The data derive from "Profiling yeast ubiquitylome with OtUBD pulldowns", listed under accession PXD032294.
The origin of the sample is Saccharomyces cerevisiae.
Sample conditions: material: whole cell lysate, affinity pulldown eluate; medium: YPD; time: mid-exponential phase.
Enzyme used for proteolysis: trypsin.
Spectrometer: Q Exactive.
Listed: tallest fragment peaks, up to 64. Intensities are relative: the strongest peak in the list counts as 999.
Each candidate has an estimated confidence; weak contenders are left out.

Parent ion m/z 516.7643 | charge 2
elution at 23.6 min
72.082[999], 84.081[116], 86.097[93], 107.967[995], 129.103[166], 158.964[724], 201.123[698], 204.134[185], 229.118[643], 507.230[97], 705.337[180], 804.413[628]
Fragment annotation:
y2+: 204.134
y6+: 705.337
y7+: 804.413
b2+: 229.118
y1-H2O+: 129.103
a2+: 201.123
imm V: 72.082
imm K-NH3: 84.081
What it could be:
- VEVEEKDGK - 90%
Mods: none | Monoisotopic mass: 1031.5135 Da | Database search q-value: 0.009 | Protein match: Protein TMA108 (TMA108, P40462) | Residues: 497-505 | Protein's organism: Saccharomyces cerevisiae | Residues whose order the peaks leave open: V1-E2, E4-D7, G8-K9